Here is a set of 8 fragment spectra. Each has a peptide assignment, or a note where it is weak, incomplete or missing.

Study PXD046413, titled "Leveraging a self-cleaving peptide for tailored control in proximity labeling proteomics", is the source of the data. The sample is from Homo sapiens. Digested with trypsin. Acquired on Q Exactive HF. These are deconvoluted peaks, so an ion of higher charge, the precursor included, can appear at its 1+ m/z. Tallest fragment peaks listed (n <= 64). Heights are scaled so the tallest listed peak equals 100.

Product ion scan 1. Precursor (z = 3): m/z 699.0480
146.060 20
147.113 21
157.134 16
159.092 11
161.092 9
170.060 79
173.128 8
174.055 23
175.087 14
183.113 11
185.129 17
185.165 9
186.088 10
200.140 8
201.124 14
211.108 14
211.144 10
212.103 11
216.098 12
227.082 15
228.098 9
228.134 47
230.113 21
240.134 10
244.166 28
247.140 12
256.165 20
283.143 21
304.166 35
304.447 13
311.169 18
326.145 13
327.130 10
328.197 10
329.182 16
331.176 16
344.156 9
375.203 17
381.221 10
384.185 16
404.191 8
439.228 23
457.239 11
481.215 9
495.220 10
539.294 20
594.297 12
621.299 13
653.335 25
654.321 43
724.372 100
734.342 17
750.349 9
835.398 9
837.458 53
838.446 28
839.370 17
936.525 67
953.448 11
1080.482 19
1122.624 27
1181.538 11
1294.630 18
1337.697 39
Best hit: AALW[+3.9949]ALQGGTSVVIANGTHPK - very likely, 85%
Monoisotopic mass: 2094.1222 Da; Backbone bonds with an ion: 10 of 20; Protein: Delta-1-pyrroline-5-carboxylate synthase (ALDH18A1, P54886); Organism: Homo sapiens; Observed mass: 2094.122 Da
Labelled peaks: 147.113 = y1; 159.092 = immonium W; 216.098 = int(GGT); 244.166 = y2; 256.165 = b3; 344.156 = int(QGGT); 375.203 = int(ALW[+3.9949]); 381.221 = y3; 539.294 = y5; 653.335 = y6; 724.372 = y7; 837.458 = y8; 936.525 = y9; 1122.624 = y11

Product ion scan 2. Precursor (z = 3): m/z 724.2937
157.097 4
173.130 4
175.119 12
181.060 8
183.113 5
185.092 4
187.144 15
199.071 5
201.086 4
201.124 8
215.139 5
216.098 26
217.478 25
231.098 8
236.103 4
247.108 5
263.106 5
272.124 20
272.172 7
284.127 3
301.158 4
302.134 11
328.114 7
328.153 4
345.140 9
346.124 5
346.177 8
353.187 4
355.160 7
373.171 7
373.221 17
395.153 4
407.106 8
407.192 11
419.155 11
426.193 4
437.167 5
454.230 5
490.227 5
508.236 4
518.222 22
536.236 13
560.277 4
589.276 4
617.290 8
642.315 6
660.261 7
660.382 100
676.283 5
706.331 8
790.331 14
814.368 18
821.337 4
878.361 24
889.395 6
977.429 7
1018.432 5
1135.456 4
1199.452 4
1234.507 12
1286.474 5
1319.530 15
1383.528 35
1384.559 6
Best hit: SQEATEAAPSC[+119.0041]VGDM[+15.9949]ADTPR - toss-up, 40%
Observed mass: 2169.859 Da
Labelled peaks: 175.119 = y1; 199.071 = b2-NH3; 216.098 = b2; 272.124 = int(EAA); 272.172 = y2; 302.134 = int(EAT); 328.114 = b3-NH3; 345.140 = b3; 373.171 = int(ATEA); 373.221 = y3; 407.106 = int(PSC[+119.0041]); 642.315 = y6-CH4SO; 706.331 = y6; 814.368 = y8-CH4SO; 821.337 = y7; 878.361 = y8; 977.429 = y9; 1135.456 = y10-CH4SO; 1199.452 = y10; 1286.474 = y11; 1319.530 = y12-CH4SO; 1383.528 = y12

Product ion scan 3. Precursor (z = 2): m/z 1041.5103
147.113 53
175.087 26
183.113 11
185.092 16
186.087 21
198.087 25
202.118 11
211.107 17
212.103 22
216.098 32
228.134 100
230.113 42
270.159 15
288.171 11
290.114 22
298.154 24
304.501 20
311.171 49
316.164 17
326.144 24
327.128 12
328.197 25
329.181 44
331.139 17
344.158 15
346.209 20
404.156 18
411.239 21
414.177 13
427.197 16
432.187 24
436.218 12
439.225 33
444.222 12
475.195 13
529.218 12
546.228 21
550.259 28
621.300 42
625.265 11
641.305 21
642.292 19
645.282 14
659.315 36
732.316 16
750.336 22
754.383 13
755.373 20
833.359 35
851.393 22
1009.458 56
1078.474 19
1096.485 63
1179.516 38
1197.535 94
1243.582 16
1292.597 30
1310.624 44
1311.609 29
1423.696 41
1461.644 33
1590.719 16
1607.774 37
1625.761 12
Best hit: QQTVMAIATKIALQM[+15.9949]NC[+45.9877]K[+27.9949] - long shot, 20%; QQTVMAIAT[+27.9949]KIALQM[+15.9949]NC[+45.9877]K - long shot, 10%
Observed mass: 2081.006 Da
Labelled peaks (top candidate): 439.225 = b4-H2O; 641.305 = b6-H2O; 642.292 = b6-NH3; 659.315 = b6; 754.383 = b7-H2O; 755.373 = b7-NH3; 833.359 = y7-CH4SO; 1292.597 = y11-H2O; 1310.624 = y11; 1423.696 = y12; 1607.774 = y14-H2O; 1625.761 = y14

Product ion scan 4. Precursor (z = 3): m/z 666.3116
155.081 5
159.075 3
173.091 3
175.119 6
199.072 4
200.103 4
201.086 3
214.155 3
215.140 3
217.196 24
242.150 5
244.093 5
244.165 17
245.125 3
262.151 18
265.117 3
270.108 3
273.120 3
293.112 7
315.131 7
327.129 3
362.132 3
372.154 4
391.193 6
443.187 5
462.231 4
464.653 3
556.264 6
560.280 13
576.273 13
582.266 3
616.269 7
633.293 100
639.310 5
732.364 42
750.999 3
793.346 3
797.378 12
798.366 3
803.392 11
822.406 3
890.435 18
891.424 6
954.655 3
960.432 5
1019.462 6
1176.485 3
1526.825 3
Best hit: ASGSSGEKSRSETGEEVGSR - long shot, 30%; QAFQ[+0.9840]IGSPWRTM[+15.9949]DASER - long shot, 10%; Q[+0.9840]AFQIGSPWRTM[+15.9949]DASER - long shot, 5%
Observed mass: 1995.913 Da
Labelled peaks (top candidate): 159.075 = b2; 175.119 = y1; 245.125 = y2-NH3; 262.151 = y2; 372.154 = b5-H2O; 582.266 = b12(2+); 891.424 = y17(2+)

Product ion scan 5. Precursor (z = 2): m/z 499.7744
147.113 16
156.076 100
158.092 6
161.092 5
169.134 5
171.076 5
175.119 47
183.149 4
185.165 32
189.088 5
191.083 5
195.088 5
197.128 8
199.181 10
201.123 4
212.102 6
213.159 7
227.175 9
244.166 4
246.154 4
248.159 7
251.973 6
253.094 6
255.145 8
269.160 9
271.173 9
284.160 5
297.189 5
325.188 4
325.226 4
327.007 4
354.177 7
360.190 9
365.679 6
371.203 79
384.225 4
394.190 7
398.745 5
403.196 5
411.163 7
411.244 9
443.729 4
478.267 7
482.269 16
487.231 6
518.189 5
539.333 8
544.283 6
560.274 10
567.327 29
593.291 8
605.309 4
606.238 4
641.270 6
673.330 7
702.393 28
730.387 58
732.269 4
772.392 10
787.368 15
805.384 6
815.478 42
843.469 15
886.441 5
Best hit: RVDPVYIH - very likely, 90%
Monoisotopic mass: 997.5345 Da; Backbone bonds with an ion: 4 of 7; Protein: Acetyl-CoA carboxylase 1 (ACACA, Q13085); Organism: Homo sapiens; Observed mass: 997.534 Da; Cleavage: one end was not made by the enzyme
Labelled peaks: 156.076 = y1; 269.160 = y2; 354.177 = b3-NH3; 360.190 = int(PVY); 371.203 = b3; 539.333 = a5; 567.327 = b5; 702.393 = a6; 730.387 = b6; 815.478 = a7; 843.469 = b7

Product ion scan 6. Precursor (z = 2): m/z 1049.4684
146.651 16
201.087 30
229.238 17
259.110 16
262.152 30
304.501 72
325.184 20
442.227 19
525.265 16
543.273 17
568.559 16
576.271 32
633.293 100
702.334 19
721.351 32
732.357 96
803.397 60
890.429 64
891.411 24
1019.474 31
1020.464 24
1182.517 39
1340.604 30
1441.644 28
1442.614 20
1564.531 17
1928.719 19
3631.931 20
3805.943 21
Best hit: MATGLGEPVYGLSEDEGESR isolated at M+1 - toss-up, 45%
Observed mass: 2096.922 Da (M+1 peak)
Labelled peaks: 262.152 = y2; 1019.474 = b10; 1340.604 = y12

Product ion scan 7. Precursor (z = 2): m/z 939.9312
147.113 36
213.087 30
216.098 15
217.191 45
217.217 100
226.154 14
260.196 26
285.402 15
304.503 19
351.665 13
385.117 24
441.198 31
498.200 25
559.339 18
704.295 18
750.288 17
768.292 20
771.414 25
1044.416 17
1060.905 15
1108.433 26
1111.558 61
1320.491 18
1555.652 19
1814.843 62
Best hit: M[+15.9949]N[-17.0265]GTLDHPDQPDLDAIK - toss-up, 40%
Observed mass: 1877.848 Da
Labelled peaks: 147.113 = y1; 213.087 = int(PD); 260.196 = y2; 385.117 = b4-H2O; 441.198 = int(PDLD); 498.200 = b5-H2O; 559.339 = y5; 704.295 = b7-CH4SO; 750.288 = b7-H2O; 768.292 = b7; 771.414 = y7; 1108.433 = b10; 1111.558 = y10; 1320.491 = b12; 1555.652 = b15-CH4SO

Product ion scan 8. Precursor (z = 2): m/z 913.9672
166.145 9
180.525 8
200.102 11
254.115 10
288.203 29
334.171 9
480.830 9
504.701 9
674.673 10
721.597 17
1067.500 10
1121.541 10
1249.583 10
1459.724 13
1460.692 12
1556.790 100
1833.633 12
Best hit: QAAPPIELDAVW[+3.9949]EDIR - long shot, 35%
Observed mass: 1825.920 Da
Labelled peaks: 200.102 = b2; 254.115 = b3-NH3; 288.203 = y2; 1249.583 = y10; 1459.724 = y12; 1556.790 = y13